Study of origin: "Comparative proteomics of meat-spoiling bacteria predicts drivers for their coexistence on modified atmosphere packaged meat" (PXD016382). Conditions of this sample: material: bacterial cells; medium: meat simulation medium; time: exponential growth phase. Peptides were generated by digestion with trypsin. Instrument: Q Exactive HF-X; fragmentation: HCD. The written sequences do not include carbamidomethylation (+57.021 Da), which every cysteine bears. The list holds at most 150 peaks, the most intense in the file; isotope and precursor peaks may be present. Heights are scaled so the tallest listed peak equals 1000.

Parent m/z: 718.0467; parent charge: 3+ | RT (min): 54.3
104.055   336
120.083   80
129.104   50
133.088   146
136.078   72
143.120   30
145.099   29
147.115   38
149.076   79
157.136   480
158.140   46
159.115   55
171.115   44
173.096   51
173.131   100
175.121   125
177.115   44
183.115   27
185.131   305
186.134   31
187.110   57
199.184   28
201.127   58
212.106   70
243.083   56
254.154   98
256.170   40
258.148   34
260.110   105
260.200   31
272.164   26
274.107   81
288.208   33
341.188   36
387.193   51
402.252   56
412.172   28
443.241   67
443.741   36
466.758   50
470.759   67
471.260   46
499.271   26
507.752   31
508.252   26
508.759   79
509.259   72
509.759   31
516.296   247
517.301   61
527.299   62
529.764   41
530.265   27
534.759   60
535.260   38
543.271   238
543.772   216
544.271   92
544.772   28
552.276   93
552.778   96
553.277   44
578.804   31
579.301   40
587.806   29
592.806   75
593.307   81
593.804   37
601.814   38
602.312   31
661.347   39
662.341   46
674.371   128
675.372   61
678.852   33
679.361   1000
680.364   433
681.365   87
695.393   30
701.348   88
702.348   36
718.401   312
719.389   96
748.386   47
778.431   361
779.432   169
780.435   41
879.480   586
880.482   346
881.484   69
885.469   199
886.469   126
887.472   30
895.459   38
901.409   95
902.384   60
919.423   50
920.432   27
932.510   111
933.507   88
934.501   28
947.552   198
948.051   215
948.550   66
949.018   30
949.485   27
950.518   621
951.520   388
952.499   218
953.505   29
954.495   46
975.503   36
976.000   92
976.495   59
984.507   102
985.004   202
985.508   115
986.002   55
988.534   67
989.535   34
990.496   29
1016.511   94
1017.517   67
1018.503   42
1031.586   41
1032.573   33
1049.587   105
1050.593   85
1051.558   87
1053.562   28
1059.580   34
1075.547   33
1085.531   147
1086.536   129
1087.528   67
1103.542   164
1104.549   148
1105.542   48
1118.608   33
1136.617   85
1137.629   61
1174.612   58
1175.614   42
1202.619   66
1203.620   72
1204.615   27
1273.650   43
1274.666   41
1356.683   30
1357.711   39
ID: ALADRFPNMSVATVYNNLR (prob. 0.99)
PTMs: none
Error: +13.4 ppm
Explained intensity: 76%
Precursor neutral mass: 2151.118 Da
Matched peaks:
- 104.055: immonium M
- 120.083: immonium F
- 136.078: immonium Y
- 143.120: VA-CO internal
- 145.099: AT-CO internal
- 157.136: a(2)
- 158.140: a(2) isotope
- 159.115: SV-CO internal
- 171.115: VA internal
- 173.096: AT internal
- 173.131: TV-CO internal
- 175.121: y(1)
- 183.115: TV-H2O internal
- 185.131: b(2)
- 186.134: b(2) isotope
- 187.110: SV internal
- 201.127: TV internal
- 212.106: PN internal
- 254.154: VAT-H2O internal
- 256.170: b(3)
- 258.148: SVA internal
- 272.164: VAT internal
- 288.208: y(2)
- 402.252: y(3)
- 443.241: b(8)^2+
- 443.741: b(8)^2+ isotope
- 466.758: y(8)-H2O^2+
- 499.271: y(4)-NH3
- 508.759: b(9)^2+
- 509.259: b(9)^2+ isotope
- 509.759: b(9)^2+ 2nd isotope
- 516.296: y(4)
- 517.301: y(4) isotope
- 527.299: b(5)
- 543.271: b(10)-H2O^2+
- 543.772: b(10)-H2O^2+ isotope
- 544.271: b(10)-H2O^2+ 2nd isotope
- 544.772: b(10)-H2O^2+ 3rd isotope
- 552.276: b(10)^2+
- 552.778: b(10)^2+ isotope
- 553.277: b(10)^2+ 2nd isotope
- 592.806: b(11)-H2O^2+
- 593.307: b(11)-H2O^2+ isotope
- 593.804: b(11)-H2O^2+ 2nd isotope
- 601.814: b(11)^2+
- 602.312: b(11)^2+ isotope
- 674.371: b(6)
- 675.372: b(6) isotope
- 678.852: b(13)-H2O^2+
- 679.361: y(5)
- 680.364: y(5) isotope
- 681.365: y(5) 2nd isotope
- 778.431: y(6)
- 779.432: y(6) isotope
- 780.435: y(6) 2nd isotope
- 879.480: y(7)
- 880.482: y(7) isotope
- 881.484: y(7) 2nd isotope
- 885.469: b(8)
- 886.469: b(8) isotope
- 887.472: b(8) 2nd isotope
- 932.510: y(8)-H2O
- 933.507: y(8)-H2O isotope
- 950.518: y(8)
- 951.520: y(8) isotope
- 975.503: y(17)-H2O^2+
- 976.000: y(17)-NH3^2+
- 976.495: y(17)-NH3^2+ isotope
- 984.507: y(17)^2+
- 985.004: y(17)^2+ isotope
- 985.508: y(17)^2+ 2nd isotope
- 986.002: y(17)^2+ 3rd isotope
- 1016.511: b(9)
- 1017.517: b(9) isotope
- 1031.586: y(9)-H2O
- 1049.587: y(9)
- 1050.593: y(9) isotope
- 1075.547: a(10)
- 1085.531: b(10)-H2O
- 1086.536: b(10)-H2O isotope
- 1103.542: b(10)
- 1104.549: b(10) isotope
- 1118.608: y(10)-H2O
- 1136.617: y(10)
- 1137.629: y(10) isotope
- 1174.612: a(11)
- 1175.614: a(11) isotope
- 1202.619: b(11)
- 1203.620: b(11) isotope
- 1204.615: b(11) 2nd isotope
- 1273.650: b(12)
- 1356.683: b(13)-H2O